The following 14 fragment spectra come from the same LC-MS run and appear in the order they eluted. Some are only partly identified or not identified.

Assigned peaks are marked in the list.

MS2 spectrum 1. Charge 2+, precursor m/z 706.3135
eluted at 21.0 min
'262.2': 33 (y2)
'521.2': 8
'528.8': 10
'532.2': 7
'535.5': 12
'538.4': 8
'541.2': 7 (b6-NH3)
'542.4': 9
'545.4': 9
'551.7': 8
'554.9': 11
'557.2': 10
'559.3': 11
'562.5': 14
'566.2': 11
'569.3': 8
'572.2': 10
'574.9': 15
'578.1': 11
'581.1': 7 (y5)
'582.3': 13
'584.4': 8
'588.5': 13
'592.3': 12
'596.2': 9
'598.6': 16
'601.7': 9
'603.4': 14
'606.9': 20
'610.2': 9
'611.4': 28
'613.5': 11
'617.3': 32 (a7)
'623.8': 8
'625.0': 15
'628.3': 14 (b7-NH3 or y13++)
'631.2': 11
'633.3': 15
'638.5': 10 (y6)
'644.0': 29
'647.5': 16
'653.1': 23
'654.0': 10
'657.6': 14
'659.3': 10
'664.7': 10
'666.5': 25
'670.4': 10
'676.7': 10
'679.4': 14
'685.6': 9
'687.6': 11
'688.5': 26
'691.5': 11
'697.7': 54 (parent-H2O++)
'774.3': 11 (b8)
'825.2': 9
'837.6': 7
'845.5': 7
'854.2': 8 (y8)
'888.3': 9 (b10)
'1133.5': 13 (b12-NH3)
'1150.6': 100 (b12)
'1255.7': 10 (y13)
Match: RGGSAESEGGFDSR, probability 90%
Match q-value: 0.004
Precursor neutral mass: 1410.612 Da

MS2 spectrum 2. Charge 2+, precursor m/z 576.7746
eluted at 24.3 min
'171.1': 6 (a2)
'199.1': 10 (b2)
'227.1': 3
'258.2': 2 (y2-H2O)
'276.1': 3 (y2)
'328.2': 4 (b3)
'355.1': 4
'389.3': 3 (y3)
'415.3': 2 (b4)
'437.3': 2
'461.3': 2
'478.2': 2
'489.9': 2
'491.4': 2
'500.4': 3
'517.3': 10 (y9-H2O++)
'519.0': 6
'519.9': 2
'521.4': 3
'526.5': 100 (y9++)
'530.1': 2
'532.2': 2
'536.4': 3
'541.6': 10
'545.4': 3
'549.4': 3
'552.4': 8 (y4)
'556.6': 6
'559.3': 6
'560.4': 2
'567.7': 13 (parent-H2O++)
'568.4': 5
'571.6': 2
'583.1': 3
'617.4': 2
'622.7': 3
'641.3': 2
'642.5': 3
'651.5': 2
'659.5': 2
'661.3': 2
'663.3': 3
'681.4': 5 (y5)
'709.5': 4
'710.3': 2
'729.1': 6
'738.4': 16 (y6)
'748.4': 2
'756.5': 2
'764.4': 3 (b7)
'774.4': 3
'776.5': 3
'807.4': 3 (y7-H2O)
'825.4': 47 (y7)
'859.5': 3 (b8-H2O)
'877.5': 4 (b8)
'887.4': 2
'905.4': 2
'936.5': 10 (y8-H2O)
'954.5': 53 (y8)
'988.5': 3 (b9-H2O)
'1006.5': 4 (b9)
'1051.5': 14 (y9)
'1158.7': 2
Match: TPESGEYIEK, probability 80%; TPESGEYLEK, probability 20%
Precursor neutral mass: 1151.535 Da

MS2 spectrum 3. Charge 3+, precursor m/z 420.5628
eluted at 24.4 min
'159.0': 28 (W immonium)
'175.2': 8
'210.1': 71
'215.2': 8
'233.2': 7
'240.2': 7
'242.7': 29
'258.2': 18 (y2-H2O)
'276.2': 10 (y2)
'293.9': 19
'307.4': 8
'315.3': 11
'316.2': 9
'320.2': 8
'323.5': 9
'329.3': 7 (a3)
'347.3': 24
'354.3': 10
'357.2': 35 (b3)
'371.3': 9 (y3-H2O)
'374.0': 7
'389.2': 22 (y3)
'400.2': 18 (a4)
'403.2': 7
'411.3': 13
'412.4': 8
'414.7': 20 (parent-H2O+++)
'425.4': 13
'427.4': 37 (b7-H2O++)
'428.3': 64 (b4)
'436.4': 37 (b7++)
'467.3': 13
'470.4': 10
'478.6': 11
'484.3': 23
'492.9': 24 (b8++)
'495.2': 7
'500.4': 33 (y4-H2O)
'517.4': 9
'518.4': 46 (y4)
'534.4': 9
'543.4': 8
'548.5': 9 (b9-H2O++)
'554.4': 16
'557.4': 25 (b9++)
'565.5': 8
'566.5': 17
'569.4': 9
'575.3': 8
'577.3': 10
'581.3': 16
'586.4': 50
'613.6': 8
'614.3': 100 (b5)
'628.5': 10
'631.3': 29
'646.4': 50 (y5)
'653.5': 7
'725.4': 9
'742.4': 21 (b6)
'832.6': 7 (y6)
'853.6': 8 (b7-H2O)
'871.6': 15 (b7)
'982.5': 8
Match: RAEAWKELEK, probability 99%
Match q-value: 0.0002
Precursor neutral mass: 1258.667 Da

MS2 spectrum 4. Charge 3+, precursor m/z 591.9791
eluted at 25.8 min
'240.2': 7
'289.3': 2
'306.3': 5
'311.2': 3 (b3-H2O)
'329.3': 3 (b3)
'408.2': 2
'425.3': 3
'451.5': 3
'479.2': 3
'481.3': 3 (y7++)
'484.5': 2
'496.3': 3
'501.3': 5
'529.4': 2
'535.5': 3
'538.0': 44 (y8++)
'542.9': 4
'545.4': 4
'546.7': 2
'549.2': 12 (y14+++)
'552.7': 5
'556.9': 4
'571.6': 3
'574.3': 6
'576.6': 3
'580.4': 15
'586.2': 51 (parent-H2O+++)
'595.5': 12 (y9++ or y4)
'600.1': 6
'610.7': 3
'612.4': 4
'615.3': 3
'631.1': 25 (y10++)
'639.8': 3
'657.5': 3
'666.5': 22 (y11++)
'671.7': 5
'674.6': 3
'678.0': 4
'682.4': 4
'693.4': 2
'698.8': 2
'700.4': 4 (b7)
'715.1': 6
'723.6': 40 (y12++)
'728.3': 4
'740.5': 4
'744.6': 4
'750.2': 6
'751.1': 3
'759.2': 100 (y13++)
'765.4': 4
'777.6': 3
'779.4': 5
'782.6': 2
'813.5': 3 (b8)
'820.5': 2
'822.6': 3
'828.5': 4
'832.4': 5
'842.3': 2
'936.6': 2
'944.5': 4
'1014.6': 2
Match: EKANAADLPIREQYR, probability 99%
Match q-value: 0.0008
Precursor neutral mass: 1772.915 Da

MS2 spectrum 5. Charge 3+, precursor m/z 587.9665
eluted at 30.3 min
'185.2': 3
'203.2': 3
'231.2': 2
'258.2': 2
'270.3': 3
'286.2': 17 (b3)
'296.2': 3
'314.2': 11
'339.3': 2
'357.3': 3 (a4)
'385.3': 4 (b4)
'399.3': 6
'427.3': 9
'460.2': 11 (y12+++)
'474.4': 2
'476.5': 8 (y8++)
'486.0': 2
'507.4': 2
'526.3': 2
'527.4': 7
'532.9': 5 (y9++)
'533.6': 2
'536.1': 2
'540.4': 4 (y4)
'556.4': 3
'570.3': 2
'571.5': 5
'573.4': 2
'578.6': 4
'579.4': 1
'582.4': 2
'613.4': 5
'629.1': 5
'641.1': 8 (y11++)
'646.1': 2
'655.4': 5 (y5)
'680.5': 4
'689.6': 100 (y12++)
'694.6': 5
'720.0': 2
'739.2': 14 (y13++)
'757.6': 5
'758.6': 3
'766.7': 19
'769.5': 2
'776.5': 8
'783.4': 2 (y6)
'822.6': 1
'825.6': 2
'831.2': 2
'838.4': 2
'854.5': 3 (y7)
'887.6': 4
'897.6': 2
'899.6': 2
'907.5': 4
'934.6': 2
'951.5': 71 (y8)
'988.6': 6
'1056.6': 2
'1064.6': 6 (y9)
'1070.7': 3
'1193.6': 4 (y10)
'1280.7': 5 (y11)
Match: GDIVPSEIPAKDAYMR, probability 99%
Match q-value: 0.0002
Precursor neutral mass: 1760.878 Da

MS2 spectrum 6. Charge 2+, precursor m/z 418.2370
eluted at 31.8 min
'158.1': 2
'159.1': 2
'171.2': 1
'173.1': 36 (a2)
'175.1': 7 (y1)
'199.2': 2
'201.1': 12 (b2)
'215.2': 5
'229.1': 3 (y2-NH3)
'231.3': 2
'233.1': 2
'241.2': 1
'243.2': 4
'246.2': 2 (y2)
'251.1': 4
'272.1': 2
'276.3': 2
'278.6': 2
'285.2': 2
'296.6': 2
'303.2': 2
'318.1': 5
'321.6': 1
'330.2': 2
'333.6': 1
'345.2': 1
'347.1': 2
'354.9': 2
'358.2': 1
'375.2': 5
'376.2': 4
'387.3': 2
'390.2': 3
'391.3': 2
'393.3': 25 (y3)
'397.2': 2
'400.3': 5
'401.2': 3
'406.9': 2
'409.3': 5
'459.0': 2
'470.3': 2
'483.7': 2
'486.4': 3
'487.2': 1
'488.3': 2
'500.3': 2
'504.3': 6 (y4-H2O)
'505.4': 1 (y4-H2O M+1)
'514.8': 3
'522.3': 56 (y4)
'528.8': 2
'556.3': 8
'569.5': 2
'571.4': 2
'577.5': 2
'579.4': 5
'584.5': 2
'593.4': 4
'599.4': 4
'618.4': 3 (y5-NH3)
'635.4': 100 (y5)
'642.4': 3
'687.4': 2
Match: SLIEFAR, probability 98%
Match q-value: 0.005
Precursor neutral mass: 834.459 Da

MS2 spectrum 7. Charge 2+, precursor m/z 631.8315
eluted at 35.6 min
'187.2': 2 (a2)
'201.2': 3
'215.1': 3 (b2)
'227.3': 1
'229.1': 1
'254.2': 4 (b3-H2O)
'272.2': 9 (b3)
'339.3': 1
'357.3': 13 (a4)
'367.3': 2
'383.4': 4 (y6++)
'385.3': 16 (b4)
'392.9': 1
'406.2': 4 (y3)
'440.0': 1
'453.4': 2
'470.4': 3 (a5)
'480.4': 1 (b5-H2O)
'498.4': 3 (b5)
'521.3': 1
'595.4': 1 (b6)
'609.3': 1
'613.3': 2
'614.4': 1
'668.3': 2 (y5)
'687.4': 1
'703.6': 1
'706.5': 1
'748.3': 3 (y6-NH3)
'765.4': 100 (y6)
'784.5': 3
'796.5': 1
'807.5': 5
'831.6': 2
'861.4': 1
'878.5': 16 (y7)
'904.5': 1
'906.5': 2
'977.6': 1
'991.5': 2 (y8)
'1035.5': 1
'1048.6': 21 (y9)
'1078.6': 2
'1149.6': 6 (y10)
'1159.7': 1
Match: ITGLIPFDAC(+57.02)R, probability 99%
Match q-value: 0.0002
Precursor neutral mass: 1261.648 Da

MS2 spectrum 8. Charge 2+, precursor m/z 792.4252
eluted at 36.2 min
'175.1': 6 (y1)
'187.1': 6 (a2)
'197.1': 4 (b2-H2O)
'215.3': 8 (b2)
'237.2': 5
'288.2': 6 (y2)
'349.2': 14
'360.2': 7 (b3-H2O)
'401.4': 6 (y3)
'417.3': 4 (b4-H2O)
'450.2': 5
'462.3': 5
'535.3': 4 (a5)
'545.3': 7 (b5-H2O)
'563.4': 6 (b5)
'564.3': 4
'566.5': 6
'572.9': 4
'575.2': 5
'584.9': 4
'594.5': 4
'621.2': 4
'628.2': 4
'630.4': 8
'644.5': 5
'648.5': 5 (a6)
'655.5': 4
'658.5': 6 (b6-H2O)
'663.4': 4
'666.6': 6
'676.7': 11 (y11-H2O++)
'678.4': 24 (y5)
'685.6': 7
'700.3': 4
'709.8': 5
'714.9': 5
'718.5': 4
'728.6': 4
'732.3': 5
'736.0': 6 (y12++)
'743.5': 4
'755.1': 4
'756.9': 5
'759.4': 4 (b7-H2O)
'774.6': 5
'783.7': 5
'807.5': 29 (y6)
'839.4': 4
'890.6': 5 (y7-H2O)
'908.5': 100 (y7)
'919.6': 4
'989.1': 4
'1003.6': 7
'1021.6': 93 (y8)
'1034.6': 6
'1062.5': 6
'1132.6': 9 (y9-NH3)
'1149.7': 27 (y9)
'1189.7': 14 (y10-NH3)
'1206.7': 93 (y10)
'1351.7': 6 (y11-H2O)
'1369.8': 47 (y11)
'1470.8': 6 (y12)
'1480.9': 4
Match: LTYGQLTENYLLR, probability 99%
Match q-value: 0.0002
Precursor neutral mass: 1582.836 Da

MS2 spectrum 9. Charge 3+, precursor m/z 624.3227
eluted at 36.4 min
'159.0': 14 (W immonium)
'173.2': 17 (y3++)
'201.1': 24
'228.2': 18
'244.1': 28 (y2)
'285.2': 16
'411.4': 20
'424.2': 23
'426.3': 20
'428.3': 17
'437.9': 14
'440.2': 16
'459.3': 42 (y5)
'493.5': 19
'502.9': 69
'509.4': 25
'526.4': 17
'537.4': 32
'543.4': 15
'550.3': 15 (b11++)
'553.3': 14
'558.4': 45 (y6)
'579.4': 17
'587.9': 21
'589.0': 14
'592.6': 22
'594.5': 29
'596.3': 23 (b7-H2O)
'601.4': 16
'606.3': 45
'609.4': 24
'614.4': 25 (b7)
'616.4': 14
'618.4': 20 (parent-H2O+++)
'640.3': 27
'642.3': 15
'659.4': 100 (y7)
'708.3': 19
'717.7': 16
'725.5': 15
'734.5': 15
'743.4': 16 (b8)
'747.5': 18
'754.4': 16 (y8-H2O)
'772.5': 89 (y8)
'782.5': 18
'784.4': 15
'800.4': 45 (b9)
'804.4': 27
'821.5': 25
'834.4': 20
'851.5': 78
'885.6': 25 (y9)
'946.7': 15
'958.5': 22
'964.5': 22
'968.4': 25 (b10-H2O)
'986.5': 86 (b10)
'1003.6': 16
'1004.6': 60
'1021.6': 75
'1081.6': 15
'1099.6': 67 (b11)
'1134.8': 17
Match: SPTGAEAEGWLITVGGTPK, probability 98%
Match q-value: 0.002
Precursor neutral mass: 1869.946 Da

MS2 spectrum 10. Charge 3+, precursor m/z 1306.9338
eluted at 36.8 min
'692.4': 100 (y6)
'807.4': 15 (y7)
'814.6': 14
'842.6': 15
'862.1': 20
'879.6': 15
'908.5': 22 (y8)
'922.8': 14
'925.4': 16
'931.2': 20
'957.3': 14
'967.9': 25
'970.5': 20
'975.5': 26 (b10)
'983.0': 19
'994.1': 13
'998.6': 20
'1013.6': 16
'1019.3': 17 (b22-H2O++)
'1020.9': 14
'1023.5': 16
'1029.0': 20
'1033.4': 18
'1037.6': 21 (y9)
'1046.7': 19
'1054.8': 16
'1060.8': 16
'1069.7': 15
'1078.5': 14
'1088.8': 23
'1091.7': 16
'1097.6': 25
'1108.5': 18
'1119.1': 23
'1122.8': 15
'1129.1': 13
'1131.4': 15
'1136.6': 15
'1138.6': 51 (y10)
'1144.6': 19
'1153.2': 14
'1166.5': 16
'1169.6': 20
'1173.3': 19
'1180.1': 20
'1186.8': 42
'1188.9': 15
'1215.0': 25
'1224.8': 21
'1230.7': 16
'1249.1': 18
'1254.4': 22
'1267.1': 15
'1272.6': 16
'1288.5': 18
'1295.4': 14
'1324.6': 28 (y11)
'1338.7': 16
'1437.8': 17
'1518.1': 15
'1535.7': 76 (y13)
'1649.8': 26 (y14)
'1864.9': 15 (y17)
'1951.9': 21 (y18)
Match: ETASTDAADLAPADQGVGLALSSGANPNWTETDPYEGAR, probability 90%
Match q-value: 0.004
Precursor neutral mass: 3917.780 Da

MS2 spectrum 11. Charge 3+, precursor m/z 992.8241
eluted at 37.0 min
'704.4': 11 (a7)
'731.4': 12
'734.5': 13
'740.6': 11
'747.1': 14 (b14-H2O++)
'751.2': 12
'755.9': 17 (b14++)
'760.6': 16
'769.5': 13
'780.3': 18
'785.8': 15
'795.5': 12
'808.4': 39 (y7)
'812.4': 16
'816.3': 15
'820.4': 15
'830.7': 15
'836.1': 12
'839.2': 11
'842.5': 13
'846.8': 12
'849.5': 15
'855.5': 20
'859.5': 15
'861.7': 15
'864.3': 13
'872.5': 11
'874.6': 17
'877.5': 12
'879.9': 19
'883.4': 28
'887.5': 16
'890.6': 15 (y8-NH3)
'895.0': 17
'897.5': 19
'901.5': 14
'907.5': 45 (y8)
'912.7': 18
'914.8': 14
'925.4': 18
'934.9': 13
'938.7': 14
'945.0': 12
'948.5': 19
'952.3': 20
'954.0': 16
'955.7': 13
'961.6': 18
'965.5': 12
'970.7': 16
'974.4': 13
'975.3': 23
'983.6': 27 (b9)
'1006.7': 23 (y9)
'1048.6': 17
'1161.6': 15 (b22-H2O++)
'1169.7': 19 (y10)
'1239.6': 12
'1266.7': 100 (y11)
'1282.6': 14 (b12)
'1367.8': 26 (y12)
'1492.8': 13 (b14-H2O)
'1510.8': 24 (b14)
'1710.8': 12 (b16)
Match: EAAEETTNHGELLDVTPYVVGNSVYLR, probability 90%
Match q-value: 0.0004
Precursor neutral mass: 2975.450 Da

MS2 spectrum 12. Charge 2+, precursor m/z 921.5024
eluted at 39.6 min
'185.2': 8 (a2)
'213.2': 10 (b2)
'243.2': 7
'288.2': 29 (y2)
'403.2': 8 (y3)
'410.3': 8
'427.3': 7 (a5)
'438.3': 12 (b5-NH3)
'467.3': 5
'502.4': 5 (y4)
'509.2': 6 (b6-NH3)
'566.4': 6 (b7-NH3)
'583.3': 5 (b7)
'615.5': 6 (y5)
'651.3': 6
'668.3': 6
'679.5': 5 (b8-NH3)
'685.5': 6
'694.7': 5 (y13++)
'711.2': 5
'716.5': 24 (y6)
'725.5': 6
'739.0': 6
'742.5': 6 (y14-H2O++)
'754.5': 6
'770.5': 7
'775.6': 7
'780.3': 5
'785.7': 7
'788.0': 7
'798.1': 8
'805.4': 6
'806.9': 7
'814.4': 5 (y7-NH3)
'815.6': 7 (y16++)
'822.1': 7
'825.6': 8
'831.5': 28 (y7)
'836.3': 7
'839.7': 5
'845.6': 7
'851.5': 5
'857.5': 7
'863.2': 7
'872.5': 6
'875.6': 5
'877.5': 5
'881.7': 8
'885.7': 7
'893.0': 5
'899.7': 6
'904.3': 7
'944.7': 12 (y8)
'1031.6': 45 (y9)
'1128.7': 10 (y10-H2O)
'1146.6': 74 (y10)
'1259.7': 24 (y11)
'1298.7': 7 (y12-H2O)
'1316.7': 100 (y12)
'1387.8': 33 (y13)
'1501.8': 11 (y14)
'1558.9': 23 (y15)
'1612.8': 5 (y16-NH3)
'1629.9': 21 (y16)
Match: VLAGNAGLDSIDTLVDLR, probability 99%
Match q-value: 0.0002
Precursor neutral mass: 1840.990 Da

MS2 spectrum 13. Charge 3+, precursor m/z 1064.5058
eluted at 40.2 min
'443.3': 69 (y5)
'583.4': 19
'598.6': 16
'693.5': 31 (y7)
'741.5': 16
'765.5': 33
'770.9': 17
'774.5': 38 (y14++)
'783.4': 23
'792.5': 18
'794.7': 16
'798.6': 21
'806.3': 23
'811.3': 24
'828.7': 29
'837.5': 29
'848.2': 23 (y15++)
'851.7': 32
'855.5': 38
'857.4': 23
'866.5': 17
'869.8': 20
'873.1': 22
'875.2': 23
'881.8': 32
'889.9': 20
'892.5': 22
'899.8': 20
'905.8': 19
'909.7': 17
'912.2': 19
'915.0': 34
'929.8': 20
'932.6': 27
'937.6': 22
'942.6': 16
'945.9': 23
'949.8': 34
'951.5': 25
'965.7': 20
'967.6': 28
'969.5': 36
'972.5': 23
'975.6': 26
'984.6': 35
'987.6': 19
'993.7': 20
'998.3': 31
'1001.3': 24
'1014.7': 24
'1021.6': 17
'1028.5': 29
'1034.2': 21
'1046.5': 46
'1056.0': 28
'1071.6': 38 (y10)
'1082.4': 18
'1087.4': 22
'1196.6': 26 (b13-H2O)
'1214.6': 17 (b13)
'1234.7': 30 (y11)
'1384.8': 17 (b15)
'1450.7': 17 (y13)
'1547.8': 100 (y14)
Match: GGSTIDPAEAVDTVALFPDTYTNYSYPAAGK, probability 90%
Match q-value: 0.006
Precursor neutral mass: 3190.496 Da

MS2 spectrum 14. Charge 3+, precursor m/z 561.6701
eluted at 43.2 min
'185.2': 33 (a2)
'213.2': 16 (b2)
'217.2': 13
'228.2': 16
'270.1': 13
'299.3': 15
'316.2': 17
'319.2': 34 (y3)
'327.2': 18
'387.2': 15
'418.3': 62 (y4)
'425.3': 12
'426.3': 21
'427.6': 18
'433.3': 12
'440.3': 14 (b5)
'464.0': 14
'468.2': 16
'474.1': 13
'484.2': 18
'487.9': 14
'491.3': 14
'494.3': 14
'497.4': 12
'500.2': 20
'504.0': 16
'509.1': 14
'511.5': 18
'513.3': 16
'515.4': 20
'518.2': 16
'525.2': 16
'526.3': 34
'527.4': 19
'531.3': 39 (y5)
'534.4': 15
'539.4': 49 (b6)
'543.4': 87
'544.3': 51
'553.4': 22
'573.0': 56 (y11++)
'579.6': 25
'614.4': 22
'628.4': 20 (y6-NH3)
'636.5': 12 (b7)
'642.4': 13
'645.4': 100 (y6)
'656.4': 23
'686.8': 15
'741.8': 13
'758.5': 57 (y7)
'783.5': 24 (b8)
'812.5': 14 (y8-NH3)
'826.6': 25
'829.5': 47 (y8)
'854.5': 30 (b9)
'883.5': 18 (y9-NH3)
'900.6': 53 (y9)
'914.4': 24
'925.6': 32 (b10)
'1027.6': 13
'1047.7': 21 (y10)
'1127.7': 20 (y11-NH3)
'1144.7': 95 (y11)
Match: IVGLGVPFAALNLVGSR, probability 99%
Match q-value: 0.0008
Precursor neutral mass: 1681.988 Da

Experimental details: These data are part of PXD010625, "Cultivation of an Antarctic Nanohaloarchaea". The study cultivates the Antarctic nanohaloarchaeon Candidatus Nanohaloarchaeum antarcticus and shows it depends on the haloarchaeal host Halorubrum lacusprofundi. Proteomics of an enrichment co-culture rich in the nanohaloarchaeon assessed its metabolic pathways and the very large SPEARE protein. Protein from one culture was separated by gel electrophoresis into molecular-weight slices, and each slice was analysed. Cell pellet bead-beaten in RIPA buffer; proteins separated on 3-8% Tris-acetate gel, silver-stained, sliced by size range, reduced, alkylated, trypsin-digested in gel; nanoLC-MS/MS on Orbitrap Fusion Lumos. The sample was digested using trypsin. Mass spectrometer: Orbitrap Fusion Lumos. Fragments were measured at unit resolution, so match them within 0.5 m/z.